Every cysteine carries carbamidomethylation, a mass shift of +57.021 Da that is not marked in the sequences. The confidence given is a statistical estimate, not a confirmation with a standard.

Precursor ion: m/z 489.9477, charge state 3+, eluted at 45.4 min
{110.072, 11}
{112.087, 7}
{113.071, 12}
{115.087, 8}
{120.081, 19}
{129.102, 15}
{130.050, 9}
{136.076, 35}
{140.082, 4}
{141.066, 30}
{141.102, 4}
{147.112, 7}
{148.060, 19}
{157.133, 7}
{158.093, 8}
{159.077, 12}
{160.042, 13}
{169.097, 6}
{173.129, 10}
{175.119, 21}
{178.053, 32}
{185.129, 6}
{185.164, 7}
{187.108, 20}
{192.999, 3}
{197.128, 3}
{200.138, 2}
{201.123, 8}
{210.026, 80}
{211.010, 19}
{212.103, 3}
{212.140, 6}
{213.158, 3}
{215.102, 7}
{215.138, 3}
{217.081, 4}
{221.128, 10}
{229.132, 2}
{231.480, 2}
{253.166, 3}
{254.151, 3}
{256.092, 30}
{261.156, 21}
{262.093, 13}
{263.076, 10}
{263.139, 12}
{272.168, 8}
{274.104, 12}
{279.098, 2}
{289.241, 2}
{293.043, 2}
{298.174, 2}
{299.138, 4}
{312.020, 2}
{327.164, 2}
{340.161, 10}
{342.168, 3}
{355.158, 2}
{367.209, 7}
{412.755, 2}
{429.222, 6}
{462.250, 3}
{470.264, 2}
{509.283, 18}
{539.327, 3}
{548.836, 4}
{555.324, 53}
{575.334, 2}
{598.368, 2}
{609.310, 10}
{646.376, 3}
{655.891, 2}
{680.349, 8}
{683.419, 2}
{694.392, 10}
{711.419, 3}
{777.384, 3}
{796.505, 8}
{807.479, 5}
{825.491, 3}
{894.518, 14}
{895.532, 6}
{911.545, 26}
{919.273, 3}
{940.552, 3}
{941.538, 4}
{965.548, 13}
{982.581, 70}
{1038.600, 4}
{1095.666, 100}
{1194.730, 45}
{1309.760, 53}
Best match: GTDVLASLRPSVPR
Chance of being right: 0.99
PTMs: none
Calculated mass: 1466.8205 Da
Intensity explained: 56%
Source protein: B-cell scaffold protein with ankyrin repeats (Bank1, Q80VH0)
Protein's organism: Mus musculus
Precursor neutral mass: 1466.821 Da
Stretches of unproven order: G1-T2, P10-V12
Labelled peaks:
175.12 y1+
272.17 y2+
555.32 y5+
711.42 y6+
412.76 y7++
911.55 y8+
982.58 y9+
1095.67 y10+
1194.73 y11+
1309.76 y12+
159.08 b2+
274.10 b3+
158.09 y1-NH3+
221.13 y4-NH3++
694.39 y6-NH3+
807.48 y7-NH3+
894.52 y8-NH3+
965.55 y9-NH3+
539.33 y10-H2O++
646.38 y12-H2O++
141.07 b2-H2O+
256.09 b3-H2O+
355.16 b4-H2O+
157.13 int(LA-CO)
169.10 int(SV-H2O)
173.13 int(SL-CO)
185.13 int(LA)
185.16 int(VL-CO)
187.11 int(SV)
197.13 int(VP)
201.12 int(SL)
213.16 int(VL)
215.10 int(DV)
217.08 int(TD)
112.09 imm R-NH3

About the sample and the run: organism=Mus musculus. Proteolysis: trypsin. The mass spectrometer was Q Exactive HF.